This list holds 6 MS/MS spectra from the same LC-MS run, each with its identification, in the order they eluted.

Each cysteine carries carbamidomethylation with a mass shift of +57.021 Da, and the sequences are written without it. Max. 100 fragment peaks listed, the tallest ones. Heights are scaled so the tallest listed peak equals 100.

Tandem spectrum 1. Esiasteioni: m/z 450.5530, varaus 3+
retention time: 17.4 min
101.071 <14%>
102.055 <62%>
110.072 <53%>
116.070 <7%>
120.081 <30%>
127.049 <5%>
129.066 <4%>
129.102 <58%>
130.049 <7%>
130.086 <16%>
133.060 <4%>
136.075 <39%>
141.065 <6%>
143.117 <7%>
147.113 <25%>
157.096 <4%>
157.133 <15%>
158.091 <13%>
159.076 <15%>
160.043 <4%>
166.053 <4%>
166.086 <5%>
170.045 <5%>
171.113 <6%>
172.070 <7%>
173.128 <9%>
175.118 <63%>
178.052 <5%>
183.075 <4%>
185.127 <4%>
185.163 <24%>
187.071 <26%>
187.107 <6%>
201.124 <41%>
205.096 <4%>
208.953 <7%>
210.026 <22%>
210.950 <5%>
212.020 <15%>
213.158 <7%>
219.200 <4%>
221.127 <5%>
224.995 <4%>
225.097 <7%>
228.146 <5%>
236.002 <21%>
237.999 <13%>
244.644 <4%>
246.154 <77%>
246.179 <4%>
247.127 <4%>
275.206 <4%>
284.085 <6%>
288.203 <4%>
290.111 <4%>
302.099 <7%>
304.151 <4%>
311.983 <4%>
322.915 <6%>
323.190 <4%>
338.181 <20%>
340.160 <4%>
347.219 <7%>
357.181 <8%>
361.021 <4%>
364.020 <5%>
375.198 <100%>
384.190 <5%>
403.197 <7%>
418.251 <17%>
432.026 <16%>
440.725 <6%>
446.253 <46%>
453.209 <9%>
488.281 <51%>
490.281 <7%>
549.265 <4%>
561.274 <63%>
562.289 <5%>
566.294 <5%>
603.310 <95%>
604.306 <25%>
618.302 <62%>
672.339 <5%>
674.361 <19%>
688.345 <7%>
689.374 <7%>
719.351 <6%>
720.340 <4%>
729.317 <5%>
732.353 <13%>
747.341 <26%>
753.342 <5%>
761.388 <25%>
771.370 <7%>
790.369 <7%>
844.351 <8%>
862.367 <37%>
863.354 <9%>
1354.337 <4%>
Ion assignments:
y_1 +R 175.12
y_2 +A 246.15
y_3 +E 375.20
y_4 +L 488.28
y_4^2 244.64
y_5 +D 603.31
y_6 +E 732.35
b_2 +RA 228.15
b_4 +FA 446.25
b_5 +D 561.27
b_6 +G 618.30
b_7 +E 747.34
b_8 +D 862.37
y_1-17 158.09
y_7-18 771.37
b_7-18 729.32
b_8-18 844.35
a_3 347.22
a_7 719.35
internal-AD-28 159.08
internal-AD 187.07
internal-DGE-18 284.09
internal-DGE 302.10
imm E 102.06
imm F 120.08
Peptide candidates: {"RAFADGEDLEAR": "99%"}
Formula: C56H88N18O21; Calculated monoisotopic mass: 1348.6371 Da; Error: +0.0 ppm; Order taken from the database: R1-A2, F3-A4

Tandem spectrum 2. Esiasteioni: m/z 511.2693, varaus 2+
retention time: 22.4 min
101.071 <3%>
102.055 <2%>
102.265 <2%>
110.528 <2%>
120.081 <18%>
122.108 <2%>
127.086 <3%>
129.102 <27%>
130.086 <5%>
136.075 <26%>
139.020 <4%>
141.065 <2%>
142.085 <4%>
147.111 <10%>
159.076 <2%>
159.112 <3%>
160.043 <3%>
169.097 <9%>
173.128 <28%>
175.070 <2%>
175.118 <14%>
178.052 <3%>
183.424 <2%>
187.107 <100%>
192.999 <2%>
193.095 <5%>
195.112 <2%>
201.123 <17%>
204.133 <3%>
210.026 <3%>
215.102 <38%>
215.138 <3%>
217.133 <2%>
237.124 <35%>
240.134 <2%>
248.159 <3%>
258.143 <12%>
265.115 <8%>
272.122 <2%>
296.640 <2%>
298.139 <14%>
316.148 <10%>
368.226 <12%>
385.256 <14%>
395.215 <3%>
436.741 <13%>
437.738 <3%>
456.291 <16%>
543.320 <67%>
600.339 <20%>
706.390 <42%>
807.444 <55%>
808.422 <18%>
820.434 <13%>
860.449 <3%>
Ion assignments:
y_1 +R 175.12
y_3 +PL 385.26
y_4 +A 456.29
y_5 +S 543.32
y_6 +Y 706.39
y_7 +T 807.44
b_2 +DV 215.10
b_3 +T 316.15
y_3-17 368.23
y_7-18^2 395.22
b_3-18 298.14
a_2 187.11
internal-SA-18 141.07
internal-SA 159.08
internal-AP 169.10
internal-VT-28 173.13
internal-VT 201.12
internal-TY-28 237.12
internal-TY 265.12
imm Y 136.08
Peptide candidates: {"DVTYSAPLR": "99%"}
Formula: C45H72N12O15; Calculated monoisotopic mass: 1020.5240 Da; Error: +0.0 ppm; Order taken from the database: D1-V2, P7-L8

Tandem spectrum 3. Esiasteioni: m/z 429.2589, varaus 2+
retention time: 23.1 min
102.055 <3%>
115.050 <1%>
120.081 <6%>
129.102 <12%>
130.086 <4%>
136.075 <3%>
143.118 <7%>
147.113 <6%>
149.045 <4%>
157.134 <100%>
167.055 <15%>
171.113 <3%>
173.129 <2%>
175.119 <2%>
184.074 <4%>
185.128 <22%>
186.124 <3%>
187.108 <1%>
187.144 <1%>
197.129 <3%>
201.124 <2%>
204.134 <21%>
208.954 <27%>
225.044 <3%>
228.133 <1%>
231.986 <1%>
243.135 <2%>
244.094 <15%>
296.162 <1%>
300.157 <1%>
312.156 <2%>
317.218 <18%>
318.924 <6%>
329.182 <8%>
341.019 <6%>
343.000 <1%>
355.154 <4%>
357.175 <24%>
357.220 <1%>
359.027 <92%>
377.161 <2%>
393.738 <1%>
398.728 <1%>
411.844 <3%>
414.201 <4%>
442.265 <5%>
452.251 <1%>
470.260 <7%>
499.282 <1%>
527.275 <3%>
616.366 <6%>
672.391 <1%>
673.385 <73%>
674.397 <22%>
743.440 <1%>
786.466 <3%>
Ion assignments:
y_1 +K 147.11
y_2 +G 204.13
y_3 +I 317.22
y_6 +GEI 616.37
y_7 +G 673.39
y_8 +L 786.47
y_8^2 393.74
b_2 +AL 185.13
y_1-18 129.10
y_1-17 130.09
y_2-18 186.12
y_2-17 187.11
a_2 157.13
internal-GG 115.05
internal-LG-28 143.12
internal-LG 171.11
internal-LGG 228.13
internal-EI 243.14
internal-GGE 244.09
internal-GEI 300.16
internal-LGGE 357.18
imm E 102.06
Peptide candidates: {"ALGGEIIGK": "99%"}
Formula: C38H68N10O12; Calculated monoisotopic mass: 856.5018 Da; Error: +1.7 ppm; Order taken from the database: G4-I6

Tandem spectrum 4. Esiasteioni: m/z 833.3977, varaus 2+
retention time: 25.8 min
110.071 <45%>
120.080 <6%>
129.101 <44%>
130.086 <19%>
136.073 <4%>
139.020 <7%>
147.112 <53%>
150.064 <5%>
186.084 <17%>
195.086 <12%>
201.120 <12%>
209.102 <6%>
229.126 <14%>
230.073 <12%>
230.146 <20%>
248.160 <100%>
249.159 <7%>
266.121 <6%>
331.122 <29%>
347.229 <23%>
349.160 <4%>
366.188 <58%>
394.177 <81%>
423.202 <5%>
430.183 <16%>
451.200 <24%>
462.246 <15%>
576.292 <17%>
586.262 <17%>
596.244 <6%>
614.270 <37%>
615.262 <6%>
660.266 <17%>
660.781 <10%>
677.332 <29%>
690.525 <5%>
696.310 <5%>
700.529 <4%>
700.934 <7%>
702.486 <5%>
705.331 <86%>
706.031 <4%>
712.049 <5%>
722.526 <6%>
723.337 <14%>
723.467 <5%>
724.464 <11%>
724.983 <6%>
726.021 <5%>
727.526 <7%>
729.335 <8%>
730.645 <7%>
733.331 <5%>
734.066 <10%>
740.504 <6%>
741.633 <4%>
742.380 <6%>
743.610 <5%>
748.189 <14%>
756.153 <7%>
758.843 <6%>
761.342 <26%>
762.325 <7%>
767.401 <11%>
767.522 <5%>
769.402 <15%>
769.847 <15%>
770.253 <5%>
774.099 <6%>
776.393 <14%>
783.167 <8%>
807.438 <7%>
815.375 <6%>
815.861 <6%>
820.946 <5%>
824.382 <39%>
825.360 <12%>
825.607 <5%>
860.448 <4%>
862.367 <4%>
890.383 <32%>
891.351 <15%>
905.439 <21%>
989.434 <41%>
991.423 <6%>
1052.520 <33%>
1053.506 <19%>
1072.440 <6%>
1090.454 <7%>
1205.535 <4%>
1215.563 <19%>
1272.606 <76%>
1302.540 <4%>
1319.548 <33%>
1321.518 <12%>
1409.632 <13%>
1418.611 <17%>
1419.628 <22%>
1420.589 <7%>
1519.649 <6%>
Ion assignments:
y_1 +K 147.11
y_2 +T 248.16
y_3 +V 347.23
y_4 +D 462.25
y_5 +N 576.29
y_6 +T 677.33
y_8 +EV 905.44
y_9 +F 1052.52
y_10 +Y 1215.56
y_11 +G 1272.61
y_12 +H 1409.63
y_12^2 705.33
b_3 +GAG 186.08
b_5 +AH 394.18
b_6 +G 451.20
b_7 +Y 614.27
b_8 +F 761.34
b_9 +E 890.38
b_10 +V 989.43
b_13 +TND 1319.55
b_14 +V 1418.61
b_15 +T 1519.65
y_1-18 129.10
y_1-17 130.09
y_2-18 230.15
b_7-18 596.24
b_13-17 1302.54
a_5 366.19
a_8 733.33
prec-18^2 824.38
internal-HG 195.09
internal-VT 201.12
internal-AH 209.10
internal-ND 230.07
internal-GAH 266.12
internal-TND 331.12
imm H 110.07
imm F 120.08
imm Y 136.07
Peptide candidates: {"GAGAHGYFEVTNDVTK": "99%"}
Formula: C73H108N20O25; Calculated monoisotopic mass: 1664.7794 Da; Error: +0.8 ppm; Order taken from the database: G1-G3

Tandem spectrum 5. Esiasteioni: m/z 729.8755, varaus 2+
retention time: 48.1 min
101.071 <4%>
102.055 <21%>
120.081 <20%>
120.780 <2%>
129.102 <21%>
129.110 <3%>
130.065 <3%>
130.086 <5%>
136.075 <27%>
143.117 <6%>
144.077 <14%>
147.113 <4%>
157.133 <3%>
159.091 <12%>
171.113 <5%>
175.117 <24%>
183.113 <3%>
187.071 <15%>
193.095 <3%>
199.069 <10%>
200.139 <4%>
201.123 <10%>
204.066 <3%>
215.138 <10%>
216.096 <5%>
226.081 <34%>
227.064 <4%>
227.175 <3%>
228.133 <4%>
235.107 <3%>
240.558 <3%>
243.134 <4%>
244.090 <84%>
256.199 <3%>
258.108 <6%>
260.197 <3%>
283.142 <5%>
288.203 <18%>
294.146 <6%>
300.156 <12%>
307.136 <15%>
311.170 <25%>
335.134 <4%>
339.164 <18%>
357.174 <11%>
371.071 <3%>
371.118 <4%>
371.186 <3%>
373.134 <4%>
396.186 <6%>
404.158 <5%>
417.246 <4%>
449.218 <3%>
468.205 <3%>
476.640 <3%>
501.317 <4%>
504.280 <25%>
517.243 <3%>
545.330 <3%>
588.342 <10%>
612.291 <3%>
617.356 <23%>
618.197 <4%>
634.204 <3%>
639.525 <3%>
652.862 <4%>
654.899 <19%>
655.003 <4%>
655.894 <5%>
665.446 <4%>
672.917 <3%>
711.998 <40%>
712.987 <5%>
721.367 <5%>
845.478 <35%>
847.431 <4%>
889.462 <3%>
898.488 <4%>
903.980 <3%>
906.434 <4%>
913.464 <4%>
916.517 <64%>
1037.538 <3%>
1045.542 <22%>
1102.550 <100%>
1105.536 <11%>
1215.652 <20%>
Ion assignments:
y_1 +R 175.12
y_2 +L 288.20
y_3 +E 417.25
y_4 +S 504.28
y_5 +L 617.36
y_7 +DI 845.48
y_8 +A 916.52
y_9 +E 1045.54
y_11 +IG 1215.65
b_2 +EN 244.09
b_3 +I 357.17
y_8-18 898.49
b_2-18 226.08
b_2-17 227.06
b_3-18 339.16
b_4-18 396.19
a_1 102.06
a_2 216.10
prec-17^2 721.37
internal-IG-28 143.12
internal-IG 171.11
internal-LS-18 183.11
internal-GE 187.07
internal-NI-28 200.14
internal-LS 201.12
internal-EL-28 215.14
internal-IL 227.18
internal-NI 228.13
internal-EL 243.13
internal-GEA 258.11
internal-IGE 300.16
internal-GEAD 373.13
Peptide candidates: {"ENIGEADILSELR": "99%"}
Formula: C61H103N17O24; Calculated monoisotopic mass: 1457.7362 Da; Error: +0.2 ppm; Order taken from the database: E1-N2, D7-I8

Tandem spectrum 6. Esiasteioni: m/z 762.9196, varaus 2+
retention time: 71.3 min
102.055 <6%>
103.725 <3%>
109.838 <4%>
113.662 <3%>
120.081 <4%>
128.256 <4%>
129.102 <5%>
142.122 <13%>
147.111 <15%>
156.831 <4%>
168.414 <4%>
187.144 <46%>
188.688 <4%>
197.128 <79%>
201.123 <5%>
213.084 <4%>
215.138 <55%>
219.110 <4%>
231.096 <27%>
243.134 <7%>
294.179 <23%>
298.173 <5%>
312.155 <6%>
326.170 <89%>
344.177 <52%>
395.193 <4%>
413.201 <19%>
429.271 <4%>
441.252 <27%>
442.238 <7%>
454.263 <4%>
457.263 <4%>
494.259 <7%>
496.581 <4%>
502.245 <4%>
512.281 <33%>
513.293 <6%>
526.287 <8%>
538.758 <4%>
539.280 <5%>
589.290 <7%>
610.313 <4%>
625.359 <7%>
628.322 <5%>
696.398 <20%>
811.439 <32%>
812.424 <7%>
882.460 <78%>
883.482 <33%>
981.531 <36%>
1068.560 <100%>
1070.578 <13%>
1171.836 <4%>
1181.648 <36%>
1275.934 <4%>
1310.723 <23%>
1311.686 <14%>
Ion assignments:
y_1 +K 147.11
y_2 +F 294.18
y_3 +F 441.25
y_4 +A 512.28
y_5 +L 625.36
y_6 +A 696.40
y_7 +D 811.44
y_8 +A 882.46
y_9 +V 981.53
y_10 +S 1068.56
y_11 +L 1181.65
b_2 +IT 215.14
b_3 +E 344.18
b_4 +L 457.26
y_1-18 129.10
b_2-18 197.13
b_3-18 326.17
b_5-18 526.29
a_2 187.14
internal-LS 201.12
internal-TE-18 213.08
internal-AF 219.11
internal-TE 231.10
internal-EL 243.13
imm E 102.06
imm F 120.08
Peptide candidates: {"ITELSVADALAFFK": "99%"}
Formula: C72H113N15O21; Calculated monoisotopic mass: 1523.8235 Da; Error: +0.7 ppm; Order taken from the database: I1-T2

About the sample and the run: Source species: Bacillus subtilis. Cell pellets lysed in urea/CTAB buffer, proteins embedded in photopolymerised polyacrylamide plugs, reduced, alkylated, in-gel trypsin digestion; nanoLC C18 (nanoACQUITY) coupled to Q Exactive Plus, positive mode, top-10 data-dependent HCD. Conditions of this sample: strain: NCIB3610. Peptides were generated by digestion with trypsin.